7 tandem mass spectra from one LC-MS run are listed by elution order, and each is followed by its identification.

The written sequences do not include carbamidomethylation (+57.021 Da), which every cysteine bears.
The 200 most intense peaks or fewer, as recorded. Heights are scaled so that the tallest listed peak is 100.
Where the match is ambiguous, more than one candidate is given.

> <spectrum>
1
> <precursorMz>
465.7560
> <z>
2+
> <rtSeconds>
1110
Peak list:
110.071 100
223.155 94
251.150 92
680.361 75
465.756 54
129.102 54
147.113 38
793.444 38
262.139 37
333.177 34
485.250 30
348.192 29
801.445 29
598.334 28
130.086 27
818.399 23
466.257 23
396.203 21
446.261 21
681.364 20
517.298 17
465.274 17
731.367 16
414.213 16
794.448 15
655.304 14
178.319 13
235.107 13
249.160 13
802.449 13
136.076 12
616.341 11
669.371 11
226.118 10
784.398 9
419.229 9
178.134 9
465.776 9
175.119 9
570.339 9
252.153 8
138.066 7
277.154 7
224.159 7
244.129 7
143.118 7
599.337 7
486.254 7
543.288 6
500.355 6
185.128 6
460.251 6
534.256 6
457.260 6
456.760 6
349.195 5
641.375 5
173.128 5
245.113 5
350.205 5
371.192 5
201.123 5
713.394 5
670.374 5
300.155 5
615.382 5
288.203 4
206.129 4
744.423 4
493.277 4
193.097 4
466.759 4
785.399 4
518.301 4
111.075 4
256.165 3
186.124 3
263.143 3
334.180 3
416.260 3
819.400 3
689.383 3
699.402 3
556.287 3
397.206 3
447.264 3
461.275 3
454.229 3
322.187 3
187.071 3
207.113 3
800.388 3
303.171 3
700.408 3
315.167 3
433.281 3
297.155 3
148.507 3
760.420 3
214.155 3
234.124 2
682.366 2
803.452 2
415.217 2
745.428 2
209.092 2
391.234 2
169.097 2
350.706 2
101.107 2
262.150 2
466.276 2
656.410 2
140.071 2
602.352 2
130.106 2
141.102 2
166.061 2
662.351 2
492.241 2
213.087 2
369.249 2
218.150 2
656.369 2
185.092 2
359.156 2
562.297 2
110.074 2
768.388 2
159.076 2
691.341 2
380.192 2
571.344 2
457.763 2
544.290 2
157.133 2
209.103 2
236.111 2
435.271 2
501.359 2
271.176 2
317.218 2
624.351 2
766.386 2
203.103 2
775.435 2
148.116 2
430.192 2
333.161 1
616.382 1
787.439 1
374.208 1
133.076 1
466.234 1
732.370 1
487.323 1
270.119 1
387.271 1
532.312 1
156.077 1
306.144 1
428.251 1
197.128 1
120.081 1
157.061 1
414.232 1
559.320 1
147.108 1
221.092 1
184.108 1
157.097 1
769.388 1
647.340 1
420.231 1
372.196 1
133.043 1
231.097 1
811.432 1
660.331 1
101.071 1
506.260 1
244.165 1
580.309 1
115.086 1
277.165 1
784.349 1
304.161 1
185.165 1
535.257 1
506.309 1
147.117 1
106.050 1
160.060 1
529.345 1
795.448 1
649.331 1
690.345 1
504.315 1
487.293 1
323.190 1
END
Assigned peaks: 147.113: y1 +K, 262.139: y2 +D, 333.177: y3 +A, 446.261: y4 +L, 517.298: y5 +A, 680.361: y6 +Y, 793.444: y7 +L, 251.150: b2 +HL, 414.213: b3 +Y, 485.250: b4 +A, 598.334: b5 +L, 669.371: b6 +A, 784.398: b7 +D, 129.102: y1-H2O, 130.086: y1-NH3, 244.129: y2-H2O, 245.113: y2-NH3, 315.167: y3-H2O, 428.251: y4-H2O, 662.351: y6-H2O, 775.435: y7-H2O, 396.203: b3-H2O, 234.124: b4-H2O++, 766.386: b7-H2O, 223.155: a2, 570.339: a5, 641.375: a6, 465.756: prec++, 157.133: int AL-CO, 159.076: int AD-CO, 185.128: int AL, 187.071: int AD, 207.113: int YA-CO, 235.107: int YA, 249.160: int LY-CO, 256.165: int ALA, 277.154: int LY, 300.155: int LAD, 348.192: int LYA, 371.192: int ALAD, 419.229: int YALA, 461.275: int LYAL, 101.107: immonium K, 110.071: immonium H, 136.076: immonium Y, 111.075: immonium H isotope, 130.106: y1-H2O isotope, 148.116: y1 isotope, 224.159: a2 isotope, 236.111: int YA isotope, 252.153: b2 isotope, 263.143: y2 isotope, 334.180: y3 isotope, 349.195: int LYA isotope, 372.196: int ALAD isotope, 397.206: b3-H2O isotope, 415.217: b3 isotope, 420.231: int YALA isotope, 447.264: y4 isotope, 466.257: prec++ isotope, 466.759: prec++ 2nd isotope, 486.254: b4 isotope, 518.301: y5 isotope, 571.344: a5 isotope, 599.337: b5 isotope, 670.374: b6 isotope, 681.364: y6 isotope, 682.366: y6 2nd isotope, 785.399: b7 isotope, 794.448: y7 isotope, 795.448: y7 2nd isotope
Candidate peptides:
#1 HLYALADK, firm
Formula: C43H67N11O12
Intensity explained: 71%
Bonds covered: 7 of 7
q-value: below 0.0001
Residues whose order the peaks leave open: none
Probably mixed in: KGEDLVLR (2+), giving 175.119: y1, 186.124: b2, 288.203: y2, 387.271: y3, 430.192: b4, 500.355: y4, 615.382: y5, 744.423: y6, 801.445: y7

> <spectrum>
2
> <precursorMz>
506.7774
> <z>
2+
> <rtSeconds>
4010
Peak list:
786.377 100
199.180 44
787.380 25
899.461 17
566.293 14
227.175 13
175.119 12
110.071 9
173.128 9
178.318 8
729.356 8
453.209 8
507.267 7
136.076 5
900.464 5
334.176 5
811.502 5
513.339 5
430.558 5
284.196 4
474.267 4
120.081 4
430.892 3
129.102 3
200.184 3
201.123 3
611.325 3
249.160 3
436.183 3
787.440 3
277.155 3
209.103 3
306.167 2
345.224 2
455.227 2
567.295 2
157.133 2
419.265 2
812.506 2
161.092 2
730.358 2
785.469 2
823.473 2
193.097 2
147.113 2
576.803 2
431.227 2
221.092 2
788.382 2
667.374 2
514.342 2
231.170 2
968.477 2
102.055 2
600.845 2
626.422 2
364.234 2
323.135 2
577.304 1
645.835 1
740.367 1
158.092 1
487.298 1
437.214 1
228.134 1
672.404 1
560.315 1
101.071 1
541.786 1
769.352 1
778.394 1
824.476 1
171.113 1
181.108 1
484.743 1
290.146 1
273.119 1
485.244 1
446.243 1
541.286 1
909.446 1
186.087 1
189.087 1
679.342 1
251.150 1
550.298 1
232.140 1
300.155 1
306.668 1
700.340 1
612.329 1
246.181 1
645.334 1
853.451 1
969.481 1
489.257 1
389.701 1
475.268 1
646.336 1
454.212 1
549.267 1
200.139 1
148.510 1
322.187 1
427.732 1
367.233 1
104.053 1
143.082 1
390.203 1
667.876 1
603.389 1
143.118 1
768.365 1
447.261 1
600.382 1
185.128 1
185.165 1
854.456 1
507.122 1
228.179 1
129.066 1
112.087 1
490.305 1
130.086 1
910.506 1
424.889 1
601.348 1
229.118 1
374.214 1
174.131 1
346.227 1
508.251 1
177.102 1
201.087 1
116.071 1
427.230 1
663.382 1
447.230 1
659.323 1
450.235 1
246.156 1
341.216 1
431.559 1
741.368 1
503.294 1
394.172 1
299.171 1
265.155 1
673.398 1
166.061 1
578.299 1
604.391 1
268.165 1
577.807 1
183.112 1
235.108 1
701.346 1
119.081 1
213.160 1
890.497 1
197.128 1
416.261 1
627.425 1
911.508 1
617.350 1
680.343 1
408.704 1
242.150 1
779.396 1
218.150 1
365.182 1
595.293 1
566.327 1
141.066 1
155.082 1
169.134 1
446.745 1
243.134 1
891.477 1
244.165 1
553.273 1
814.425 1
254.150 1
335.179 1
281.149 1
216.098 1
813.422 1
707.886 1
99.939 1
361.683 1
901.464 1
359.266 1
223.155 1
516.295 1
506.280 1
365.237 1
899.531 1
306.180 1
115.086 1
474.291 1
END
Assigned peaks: 175.119: y1 +R, 290.146: y2 +D, 453.209: y3 +Y, 566.293: y4 +I, 729.356: y5 +Y, 365.182: y5++, 786.377: y6 +G, 899.461: y7 +L, 450.235: y7++, 227.175: b2 +LL, 284.196: b3 +G, 447.261: b4 +Y, 158.092: y1-NH3, 273.119: y2-NH3, 436.183: y3-NH3, 549.267: y4-NH3, 768.365: y6-H2O, 769.352: y6-NH3, 199.180: a2, 419.265: a4, 143.118: int LG-CO, 171.113: int LG, 193.097: int GY-CO, 221.092: int GY, 249.160: int YI-CO, 277.155: int YI, 334.176: int LGY, 112.087: immonium R-NH3, 136.076: immonium Y, 200.184: a2 isotope, 228.179: b2 isotope, 335.179: int LGY isotope, 454.212: y3 isotope, 567.295: y4 isotope, 730.358: y5 isotope, 787.380: y6 isotope, 788.382: y6 2nd isotope, 900.464: y7 isotope, 901.464: y7 2nd isotope
Candidate peptides:
#1 LLGYIYDR, firm
Formula: C48H73N11O13
Intensity explained: 59%
Bonds covered: 7 of 7
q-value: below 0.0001
Residues whose order the peaks leave open: none

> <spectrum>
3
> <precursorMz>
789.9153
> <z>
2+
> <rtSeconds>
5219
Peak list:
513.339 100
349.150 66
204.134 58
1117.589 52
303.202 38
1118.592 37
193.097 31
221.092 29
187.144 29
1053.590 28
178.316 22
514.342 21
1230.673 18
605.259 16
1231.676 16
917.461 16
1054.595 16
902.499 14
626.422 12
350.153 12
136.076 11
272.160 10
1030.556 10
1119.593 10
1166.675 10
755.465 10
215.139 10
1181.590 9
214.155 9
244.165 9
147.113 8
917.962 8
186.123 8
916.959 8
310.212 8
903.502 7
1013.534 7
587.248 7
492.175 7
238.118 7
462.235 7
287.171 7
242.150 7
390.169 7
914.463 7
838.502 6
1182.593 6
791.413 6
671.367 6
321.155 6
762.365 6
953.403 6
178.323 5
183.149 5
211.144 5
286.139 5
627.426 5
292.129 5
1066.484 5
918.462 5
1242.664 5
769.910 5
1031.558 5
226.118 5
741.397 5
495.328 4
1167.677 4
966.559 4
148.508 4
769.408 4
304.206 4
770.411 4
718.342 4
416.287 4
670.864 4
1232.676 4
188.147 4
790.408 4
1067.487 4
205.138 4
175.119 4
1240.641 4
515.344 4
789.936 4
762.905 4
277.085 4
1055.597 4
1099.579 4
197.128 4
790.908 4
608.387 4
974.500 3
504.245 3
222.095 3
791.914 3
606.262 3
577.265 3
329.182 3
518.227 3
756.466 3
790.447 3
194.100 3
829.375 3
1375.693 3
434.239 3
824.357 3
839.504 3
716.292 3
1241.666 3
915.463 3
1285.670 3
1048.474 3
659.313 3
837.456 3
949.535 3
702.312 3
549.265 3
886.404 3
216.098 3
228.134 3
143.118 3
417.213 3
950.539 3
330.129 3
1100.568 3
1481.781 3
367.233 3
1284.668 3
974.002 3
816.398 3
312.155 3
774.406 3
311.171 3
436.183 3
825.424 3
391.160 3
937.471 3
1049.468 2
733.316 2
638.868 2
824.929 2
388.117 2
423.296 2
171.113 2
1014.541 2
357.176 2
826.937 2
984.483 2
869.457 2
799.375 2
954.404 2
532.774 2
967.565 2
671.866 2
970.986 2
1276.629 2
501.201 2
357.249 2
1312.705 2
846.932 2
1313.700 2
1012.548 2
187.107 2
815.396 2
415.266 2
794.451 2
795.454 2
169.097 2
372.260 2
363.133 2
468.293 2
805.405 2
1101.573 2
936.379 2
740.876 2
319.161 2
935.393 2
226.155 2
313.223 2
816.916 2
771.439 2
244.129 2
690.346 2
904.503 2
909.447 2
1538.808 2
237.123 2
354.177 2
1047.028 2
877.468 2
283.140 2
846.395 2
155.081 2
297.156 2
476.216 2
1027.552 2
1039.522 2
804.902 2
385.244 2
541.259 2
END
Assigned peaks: 147.113: y1 +K, 204.134: y2 +G, 303.202: y3 +V, 416.287: y4 +I, 513.339: y5 +P, 626.422: y6 +L, 755.465: y7 +E, 902.499: y8 +M[+15.9949], 1030.556: y9 +Q, 1117.589: y10 +S, 1230.673: y11 +I, 221.092: b2 +GY, 349.150: b3 +Q, 462.235: b4 +I, 549.265: b5 +S, 824.357: b7 +QM[+15.9949], 953.403: b8 +E, 1066.484: b9 +L, 1276.629: b11 +PI, 1375.693: b12 +V, 186.123: y2-H2O, 187.107: y2-NH3, 838.502: y8-CH4SO, 966.559: y9-CH4SO, 1012.548: y9-H2O, 1013.534: y9-NH3, 1053.590: y10-CH4SO, 1099.579: y10-H2O, 1100.568: y10-NH3, 1166.675: y11-CH4SO, 670.864: y12-H2O++, 659.313: b6-H2O, 935.393: b8-H2O, 936.379: b8-NH3, 1048.474: b9-H2O, 193.097: a2, 321.155: a3, 434.239: a4, 183.149: int LP-CO, 211.144: int LP, 214.155: int QI-CO, 216.098: int SQ, 242.150: int QI, 277.085: int M[+15.9949]E, 292.129: int YQ, 310.212: int PIV, 311.171: int QIS-H2O, 329.182: int QIS, 363.133: int SQM[+15.9949], 367.233: int PIVG, 390.169: int M[+15.9949]EL, 423.296: int LPIV, 476.216: int ISQM[+15.9949], 492.175: int SQM[+15.9949]E, 518.227: int QM[+15.9949]EL, 136.076: immonium Y, 194.100: a2 isotope, 205.138: y2 isotope, 222.095: b2 isotope, 304.206: y3 isotope, 350.153: b3 isotope, 514.342: y5 isotope, 515.344: y5 2nd isotope, 627.426: y6 isotope, 671.367: y12-H2O++ isotope, 671.866: y12-H2O++ 2nd isotope, 756.466: y7 isotope, 839.504: y8-CH4SO isotope, 903.502: y8 isotope, 904.503: y8 2nd isotope, 954.404: b8 isotope, 967.565: y9-CH4SO isotope, 1014.541: y9-NH3 isotope, 1031.558: y9 isotope, 1054.595: y10-CH4SO isotope, 1055.597: y10-CH4SO 2nd isotope, 1067.487: b9 isotope, 1101.573: y10-NH3 isotope, 1118.592: y10 isotope, 1119.593: y10 2nd isotope, 1167.677: y11-CH4SO isotope, 1231.676: y11 isotope, 1232.676: y11 2nd isotope
Candidate peptides:
#1 GYQISQM[+15.9949]ELPIVGK, firm
Formula: C70H115N17O22S
Intensity explained: 65%
Bonds covered: 12 of 13
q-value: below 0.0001
Residues whose order the peaks leave open: G1-Y2

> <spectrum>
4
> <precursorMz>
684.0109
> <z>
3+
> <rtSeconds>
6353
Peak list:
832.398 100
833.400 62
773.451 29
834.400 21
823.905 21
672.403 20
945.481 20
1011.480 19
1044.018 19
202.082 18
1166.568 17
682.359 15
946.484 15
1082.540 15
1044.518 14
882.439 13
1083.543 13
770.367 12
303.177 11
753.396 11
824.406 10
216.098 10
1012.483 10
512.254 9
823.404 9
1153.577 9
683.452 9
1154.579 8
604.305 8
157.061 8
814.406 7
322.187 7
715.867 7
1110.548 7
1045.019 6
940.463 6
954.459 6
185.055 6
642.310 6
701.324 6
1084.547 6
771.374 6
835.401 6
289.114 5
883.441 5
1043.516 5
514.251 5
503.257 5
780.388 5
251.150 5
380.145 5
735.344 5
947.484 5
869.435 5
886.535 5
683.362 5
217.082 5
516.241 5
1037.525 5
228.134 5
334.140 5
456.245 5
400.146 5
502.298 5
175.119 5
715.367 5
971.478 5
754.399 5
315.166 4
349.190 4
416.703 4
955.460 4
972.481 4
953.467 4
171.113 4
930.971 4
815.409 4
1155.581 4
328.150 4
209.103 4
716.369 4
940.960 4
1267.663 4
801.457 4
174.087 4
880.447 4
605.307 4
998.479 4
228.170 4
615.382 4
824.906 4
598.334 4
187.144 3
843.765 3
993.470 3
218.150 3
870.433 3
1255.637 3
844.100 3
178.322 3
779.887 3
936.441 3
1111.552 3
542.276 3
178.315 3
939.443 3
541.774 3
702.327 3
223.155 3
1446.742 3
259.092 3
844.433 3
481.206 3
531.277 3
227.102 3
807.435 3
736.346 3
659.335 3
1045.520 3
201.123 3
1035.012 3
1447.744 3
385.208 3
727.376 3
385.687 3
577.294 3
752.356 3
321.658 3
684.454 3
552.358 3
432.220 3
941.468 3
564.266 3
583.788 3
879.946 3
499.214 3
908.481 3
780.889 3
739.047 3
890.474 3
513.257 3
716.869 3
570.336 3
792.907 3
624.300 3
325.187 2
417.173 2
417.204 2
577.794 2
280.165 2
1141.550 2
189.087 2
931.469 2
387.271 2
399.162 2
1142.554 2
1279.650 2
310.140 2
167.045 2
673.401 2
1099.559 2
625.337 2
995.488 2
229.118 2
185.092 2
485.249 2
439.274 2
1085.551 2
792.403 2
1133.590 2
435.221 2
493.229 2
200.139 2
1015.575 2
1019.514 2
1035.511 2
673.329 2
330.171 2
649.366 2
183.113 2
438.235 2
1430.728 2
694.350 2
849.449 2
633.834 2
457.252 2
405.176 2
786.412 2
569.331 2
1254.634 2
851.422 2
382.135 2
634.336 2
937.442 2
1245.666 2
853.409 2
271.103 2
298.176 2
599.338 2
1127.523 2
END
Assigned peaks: 218.150: y2 +AK, 349.190: y3 +M, 512.254: y4 +Y, 625.337: y5 +I, 682.359: y6 +G, 753.396: y7 +A, 882.439: y8 +E, 1011.480: y9 +E, 1110.548: y10 +V, 171.113: b2 +AV, 200.139: y2-H2O, 201.123: y2-NH3, 993.470: y9-H2O, 513.257: y4 isotope, 683.362: y6 isotope, 754.399: y7 isotope, 883.441: y8 isotope, 1012.483: y9 isotope, 1111.552: y10 isotope
Candidate peptides:
#1 AVPSLSEQQVEEAGIYMAK, good
Formula: C89H144N22O31S
Intensity explained: 11%
Bonds covered: 10 of 18
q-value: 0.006
Residues whose order the peaks leave open: A1-V2, P3-Q9, A18-K19
Probably mixed in: VQVEHTITEEITGIDIVR (3+), giving 175.119: y1, 228.134: b2, 387.271: y3, 456.245: b4, 502.298: y4, 615.382: y5, 672.403: y6, 694.350: b6, 773.451: y7, 807.435: b7, 886.535: y8, 908.481: b8, 1015.575: y9, 1037.525: b9, 1166.568: b10, 1245.666: y11, 1279.650: b11

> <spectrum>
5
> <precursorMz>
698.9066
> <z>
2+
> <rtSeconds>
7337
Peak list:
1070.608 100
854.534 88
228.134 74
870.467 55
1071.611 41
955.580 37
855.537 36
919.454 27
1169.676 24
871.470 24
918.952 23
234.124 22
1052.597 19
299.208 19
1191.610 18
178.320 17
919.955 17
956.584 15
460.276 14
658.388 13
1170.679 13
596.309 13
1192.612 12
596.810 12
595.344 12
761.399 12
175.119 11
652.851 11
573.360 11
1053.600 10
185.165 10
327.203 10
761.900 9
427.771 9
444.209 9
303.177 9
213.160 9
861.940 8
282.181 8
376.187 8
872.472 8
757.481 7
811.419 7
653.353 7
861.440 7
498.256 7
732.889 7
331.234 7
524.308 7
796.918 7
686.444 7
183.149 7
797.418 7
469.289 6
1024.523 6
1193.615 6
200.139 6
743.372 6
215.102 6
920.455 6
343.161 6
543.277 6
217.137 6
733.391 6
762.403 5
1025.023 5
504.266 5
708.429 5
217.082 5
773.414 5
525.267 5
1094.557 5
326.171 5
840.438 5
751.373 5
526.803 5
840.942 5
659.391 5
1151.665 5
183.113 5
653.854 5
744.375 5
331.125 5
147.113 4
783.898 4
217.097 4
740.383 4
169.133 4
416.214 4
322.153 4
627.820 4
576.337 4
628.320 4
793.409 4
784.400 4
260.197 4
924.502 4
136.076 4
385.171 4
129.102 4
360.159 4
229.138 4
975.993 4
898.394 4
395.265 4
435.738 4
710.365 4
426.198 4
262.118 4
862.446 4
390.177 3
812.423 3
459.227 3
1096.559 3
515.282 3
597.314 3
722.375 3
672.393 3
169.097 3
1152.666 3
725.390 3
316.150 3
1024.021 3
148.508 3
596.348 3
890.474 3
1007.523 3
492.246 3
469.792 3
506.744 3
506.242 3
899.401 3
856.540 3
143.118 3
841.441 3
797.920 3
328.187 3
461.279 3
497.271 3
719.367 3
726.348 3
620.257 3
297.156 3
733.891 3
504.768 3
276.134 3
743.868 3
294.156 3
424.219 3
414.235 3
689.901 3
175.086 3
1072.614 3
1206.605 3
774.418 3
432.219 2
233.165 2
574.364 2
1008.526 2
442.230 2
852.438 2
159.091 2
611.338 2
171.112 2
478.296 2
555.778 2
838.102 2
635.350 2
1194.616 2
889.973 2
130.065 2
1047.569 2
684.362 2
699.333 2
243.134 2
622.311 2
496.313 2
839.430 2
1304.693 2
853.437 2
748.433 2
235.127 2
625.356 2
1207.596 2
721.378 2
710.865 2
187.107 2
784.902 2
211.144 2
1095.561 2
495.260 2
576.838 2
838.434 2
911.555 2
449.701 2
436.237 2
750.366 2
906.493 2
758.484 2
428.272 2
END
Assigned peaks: 147.113: y1 +K, 260.197: y2 +L, 331.234: y3 +A, 460.276: y4 +E, 573.360: y5 +I, 686.444: y6 +L, 757.481: y7 +A, 854.534: y8 +P, 427.771: y8++, 955.580: y9 +T, 478.296: y9++, 1070.608: y10 +D, 1169.676: y11 +V, 228.134: b3 +GGL, 327.203: b4 +V, 442.230: b5 +D, 543.277: b6 +T, 129.102: y1-H2O, 469.289: y9-H2O++, 1052.597: y10-H2O, 526.803: y10-H2O++, 1151.665: y11-H2O, 576.337: y11-H2O++, 424.219: b5-H2O, 525.267: b6-H2O, 200.139: a3, 299.208: a4, 414.235: a5, 515.282: a6, 689.901: prec-H2O++, 143.118: int GL-CO, 169.097: int PA, 171.112: int GL, 185.165: int LV-CO, 187.107: int VD-CO, 213.160: int LV, 215.102: int VD, 217.082: int DT, 243.134: int IE, 282.181: int PAL, 316.150: int VDT, 328.187: int LVD, 385.171: int DTPA, 395.265: int PALI, 524.308: int PALIE, 595.344: int PALIEA, 229.138: b3 isotope, 428.272: y8++ isotope, 461.279: y4 isotope, 469.792: y9-H2O++ isotope, 574.364: y5 isotope, 576.838: y11-H2O++ isotope, 596.348: int PALIEA isotope, 758.484: y7 isotope, 855.537: y8 isotope, 856.540: y8 2nd isotope, 956.584: y9 isotope, 1053.600: y10-H2O isotope, 1071.611: y10 isotope, 1072.614: y10 2nd isotope, 1152.666: y11-H2O isotope, 1170.679: y11 isotope
Candidate peptides:
#1 GGLVDTPALIEALK, firm
Formula: C63H109N15O20
Intensity explained: 49%
Bonds covered: 11 of 13
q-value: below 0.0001
Residues whose order the peaks leave open: G1-L3
Probably mixed in: NFQFSHHLVLFDLPSHPDLLEQR (4+), giving 175.119: y1, 262.118: b2, 303.177: y2, 390.177: b3, 432.219: y3, 658.388: y5, 773.414: y6, 870.467: y7, 898.394: b7, 1007.523: y8, 1094.557: y9, 1191.610: y10, 1304.693: y11

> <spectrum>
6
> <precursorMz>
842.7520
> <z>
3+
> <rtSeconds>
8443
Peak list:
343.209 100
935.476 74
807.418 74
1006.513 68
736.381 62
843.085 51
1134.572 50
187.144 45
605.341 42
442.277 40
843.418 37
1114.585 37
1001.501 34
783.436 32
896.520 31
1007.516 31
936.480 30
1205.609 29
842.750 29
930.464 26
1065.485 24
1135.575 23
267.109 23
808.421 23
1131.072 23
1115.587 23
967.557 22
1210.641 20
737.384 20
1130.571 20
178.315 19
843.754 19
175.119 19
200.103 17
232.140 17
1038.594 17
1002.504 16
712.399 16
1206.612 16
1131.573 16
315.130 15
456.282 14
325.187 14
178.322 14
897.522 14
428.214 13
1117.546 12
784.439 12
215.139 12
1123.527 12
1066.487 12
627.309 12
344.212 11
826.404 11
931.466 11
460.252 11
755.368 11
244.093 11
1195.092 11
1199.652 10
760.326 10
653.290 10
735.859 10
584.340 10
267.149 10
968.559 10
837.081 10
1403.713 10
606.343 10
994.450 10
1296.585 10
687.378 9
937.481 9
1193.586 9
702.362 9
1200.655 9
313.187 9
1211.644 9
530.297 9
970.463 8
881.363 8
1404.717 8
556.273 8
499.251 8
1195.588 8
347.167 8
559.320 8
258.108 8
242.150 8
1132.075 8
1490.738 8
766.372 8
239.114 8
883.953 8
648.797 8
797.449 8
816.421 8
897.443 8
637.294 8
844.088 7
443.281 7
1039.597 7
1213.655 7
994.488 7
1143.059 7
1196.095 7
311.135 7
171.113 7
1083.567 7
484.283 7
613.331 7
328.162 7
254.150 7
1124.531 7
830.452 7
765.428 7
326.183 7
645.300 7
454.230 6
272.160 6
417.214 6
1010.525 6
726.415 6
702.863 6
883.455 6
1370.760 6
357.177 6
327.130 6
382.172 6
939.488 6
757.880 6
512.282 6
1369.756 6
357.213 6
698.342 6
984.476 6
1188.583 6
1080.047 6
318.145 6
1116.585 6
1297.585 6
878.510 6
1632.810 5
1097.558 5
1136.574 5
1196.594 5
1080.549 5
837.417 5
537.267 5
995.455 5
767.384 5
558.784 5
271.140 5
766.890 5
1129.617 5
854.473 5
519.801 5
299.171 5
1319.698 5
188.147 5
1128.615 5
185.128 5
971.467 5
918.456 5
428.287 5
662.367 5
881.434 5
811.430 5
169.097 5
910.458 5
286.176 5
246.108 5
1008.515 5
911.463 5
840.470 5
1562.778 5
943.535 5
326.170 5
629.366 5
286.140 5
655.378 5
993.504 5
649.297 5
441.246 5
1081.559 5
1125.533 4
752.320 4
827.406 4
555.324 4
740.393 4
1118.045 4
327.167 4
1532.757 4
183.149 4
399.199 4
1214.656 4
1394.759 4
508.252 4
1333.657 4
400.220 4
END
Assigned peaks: 175.119: y1 +R, 508.252: y4 +FGE, 637.294: y5 +E, 752.320: y6 +D, 881.363: y7 +E, 994.450: y8 +L, 1065.485: y9 +A, 1193.586: y10 +K, 1403.713: y12 +PL, 702.362: y12++, 1532.757: y13 +E, 1080.047: y19++, 1130.571: y20++ +T, 1195.092: y21++ +E, 267.109: b2 +HE, 653.290: b6, 766.372: b7 +L, 994.488: b9 +LD, 1123.527: b10 +E, 1333.657: b12 +PL, 757.880: y13-H2O++, 318.145: b6-H2O++, 239.114: a2, 837.081: prec-NH3+++, 842.750: prec+++, 702.863: y12++ isotope, 837.417: prec-NH3+++ isotope, 843.085: prec+++ isotope, 843.418: prec+++ 2nd isotope, 843.754: prec+++ 3rd isotope, 995.455: y8 isotope, 1066.487: y9 isotope, 1080.549: y19++ isotope, 1124.531: b10 isotope, 1125.533: b10 2nd isotope, 1131.072: y20++ isotope, 1131.573: y20++ 2nd isotope, 1132.075: y20++ 3rd isotope, 1195.588: y21++ isotope, 1196.095: y21++ 2nd isotope, 1196.594: y21++ 3rd isotope, 1404.717: y12 isotope
Candidate peptides:
#1 HETGEVLLDEPLKALEDEFGER, firm
Formula: C110H172N28O40
Intensity explained: 20%
Bonds covered: 15 of 21
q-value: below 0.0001
Residues whose order the peaks leave open: G4-V6, L8-D9, P11-L12, F19-E21

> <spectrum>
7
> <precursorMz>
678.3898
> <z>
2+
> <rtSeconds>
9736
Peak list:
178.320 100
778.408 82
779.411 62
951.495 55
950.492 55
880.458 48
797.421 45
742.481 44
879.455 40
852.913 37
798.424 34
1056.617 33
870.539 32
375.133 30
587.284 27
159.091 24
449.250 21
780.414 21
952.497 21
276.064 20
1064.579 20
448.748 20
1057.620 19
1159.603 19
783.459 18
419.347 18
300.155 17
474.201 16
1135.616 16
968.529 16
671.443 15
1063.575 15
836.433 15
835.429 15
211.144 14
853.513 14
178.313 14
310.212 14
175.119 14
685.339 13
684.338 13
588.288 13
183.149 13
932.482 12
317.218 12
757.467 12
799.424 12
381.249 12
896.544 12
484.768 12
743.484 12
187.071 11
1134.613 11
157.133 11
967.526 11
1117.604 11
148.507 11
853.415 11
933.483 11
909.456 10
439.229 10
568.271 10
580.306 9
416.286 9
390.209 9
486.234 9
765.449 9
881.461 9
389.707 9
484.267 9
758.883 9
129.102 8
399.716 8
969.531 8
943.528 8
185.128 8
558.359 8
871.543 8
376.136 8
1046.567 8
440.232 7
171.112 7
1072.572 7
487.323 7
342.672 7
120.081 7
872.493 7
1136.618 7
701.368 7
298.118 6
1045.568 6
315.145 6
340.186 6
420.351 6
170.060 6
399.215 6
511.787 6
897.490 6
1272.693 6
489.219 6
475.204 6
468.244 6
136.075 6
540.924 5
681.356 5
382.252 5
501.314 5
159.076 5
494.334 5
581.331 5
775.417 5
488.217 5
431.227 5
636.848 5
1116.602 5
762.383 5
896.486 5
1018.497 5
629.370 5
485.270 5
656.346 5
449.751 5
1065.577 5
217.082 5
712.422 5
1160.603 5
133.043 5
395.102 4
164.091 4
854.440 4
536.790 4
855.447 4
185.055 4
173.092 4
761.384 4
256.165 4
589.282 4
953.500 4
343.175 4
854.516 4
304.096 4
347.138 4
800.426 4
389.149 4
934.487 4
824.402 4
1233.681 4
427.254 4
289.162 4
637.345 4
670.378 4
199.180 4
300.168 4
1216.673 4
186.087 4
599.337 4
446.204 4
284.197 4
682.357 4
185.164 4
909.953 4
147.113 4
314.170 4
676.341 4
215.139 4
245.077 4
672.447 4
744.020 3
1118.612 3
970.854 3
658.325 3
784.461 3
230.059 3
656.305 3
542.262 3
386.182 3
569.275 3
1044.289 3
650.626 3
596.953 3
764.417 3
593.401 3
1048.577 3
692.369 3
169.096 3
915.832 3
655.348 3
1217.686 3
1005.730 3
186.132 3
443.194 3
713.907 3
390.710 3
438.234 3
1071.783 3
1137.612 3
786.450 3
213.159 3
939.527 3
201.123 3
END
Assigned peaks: 147.113: y1 +K, 317.218: y3 +GL, 416.286: y4 +V, 487.323: y5 +A, 558.359: y6 +A, 671.443: y7 +L, 742.481: y8 +A, 870.539: y9 +Q, 1056.617: y10 +W, 187.071: b2 +DA, 300.155: b3 +I, 486.234: b4 +W, 129.102: y1-H2O, 853.513: y9-NH3, 159.076: a2, 159.091: immonium W, 672.447: y7 isotope, 743.484: y8 isotope, 854.516: y9-NH3 isotope, 871.543: y9 isotope, 1057.620: y10 isotope
Candidate peptides:
#1 DAIWQALAAVGLK, firm
Formula: C63H102N16O17
Intensity explained: 14%
Bonds covered: 10 of 12
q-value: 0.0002
Residues whose order the peaks leave open: D1-A2, G11-L12
Probably mixed in: CDVVLPLVAIATPIEYTR (3+), giving 175.119: y1, 276.064: b2, 375.133: b3, 439.229: y3, 474.201: b4, 568.271: y4, 587.284: b5, 681.356: y5, 684.338: b6, 778.408: y6, 797.421: b7, 879.455: y7, 896.486: b8, 950.492: y8, 967.526: b9, 1063.575: y9, 1134.613: y10, 1233.681: y11

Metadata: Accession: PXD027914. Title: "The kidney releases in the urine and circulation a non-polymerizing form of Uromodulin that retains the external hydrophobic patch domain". Sample conditions: organism: Homo sapiens; method: Orbitrap Fusion Lumos, trypsin digest, EThcD. Protein cleavage by trypsin. Tandem mass spectra were obtained by HCD.